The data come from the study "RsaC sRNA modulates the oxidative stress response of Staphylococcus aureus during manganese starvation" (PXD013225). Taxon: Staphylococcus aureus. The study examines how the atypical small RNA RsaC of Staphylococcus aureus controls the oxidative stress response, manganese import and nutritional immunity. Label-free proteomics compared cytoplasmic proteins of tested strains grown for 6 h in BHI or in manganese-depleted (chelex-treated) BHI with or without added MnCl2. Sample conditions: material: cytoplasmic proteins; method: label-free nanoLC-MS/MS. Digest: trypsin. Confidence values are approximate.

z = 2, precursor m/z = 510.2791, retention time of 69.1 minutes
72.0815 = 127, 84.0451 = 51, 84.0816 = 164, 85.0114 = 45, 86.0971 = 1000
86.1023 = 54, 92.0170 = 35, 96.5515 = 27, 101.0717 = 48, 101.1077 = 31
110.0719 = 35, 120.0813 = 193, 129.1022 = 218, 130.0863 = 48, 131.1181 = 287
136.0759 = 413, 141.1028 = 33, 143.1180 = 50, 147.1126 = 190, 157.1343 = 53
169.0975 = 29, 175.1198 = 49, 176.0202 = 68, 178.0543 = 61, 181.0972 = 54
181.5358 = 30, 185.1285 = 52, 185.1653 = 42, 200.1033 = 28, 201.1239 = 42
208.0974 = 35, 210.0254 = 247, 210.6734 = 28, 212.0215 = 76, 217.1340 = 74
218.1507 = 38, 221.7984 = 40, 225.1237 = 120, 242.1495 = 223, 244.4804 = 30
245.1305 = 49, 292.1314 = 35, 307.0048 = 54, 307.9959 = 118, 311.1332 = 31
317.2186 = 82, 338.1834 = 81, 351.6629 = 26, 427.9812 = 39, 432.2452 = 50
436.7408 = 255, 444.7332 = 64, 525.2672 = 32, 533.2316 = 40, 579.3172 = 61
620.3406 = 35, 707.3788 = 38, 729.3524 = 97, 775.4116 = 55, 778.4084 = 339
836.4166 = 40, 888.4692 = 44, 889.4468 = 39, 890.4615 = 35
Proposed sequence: LQAQFDAVK (99%)
Mods: none
Molecular formula: C46H74N12O14
Calculated monoisotopic mass: 1018.5447 Da
Explained intensity: 50%
Cleavages seen: 6 of 8
Organism: Staphylococcus aureus
Order not shown by the fragments: L1-Q2, A7-V8
Peak annotations: 147.1126 -> y(1) +K, 317.2186 -> y(3) +AV, 432.2452 -> y(4) +D, 579.3172 -> y(5) +F, 707.3788 -> y(6) +Q, 778.4084 -> y(7) +A, 242.1495 -> b(2) +LQ, 129.1022 -> y(1)-H2O, 130.0863 -> y(1)-NH3, 889.4468 -> y(8)-NH3, 444.7332 -> y(8)-H2O^2+, 225.1237 -> b(2)-NH3, 200.1033 -> int QA, 72.0815 -> Imm-V, 84.0451 -> Imm-Q-NH3, 84.0816 -> Imm-K-NH3, 86.0971 -> Imm-L/I, 101.0717 -> Imm-Q, 101.1077 -> Imm-K, 120.0813 -> Imm-F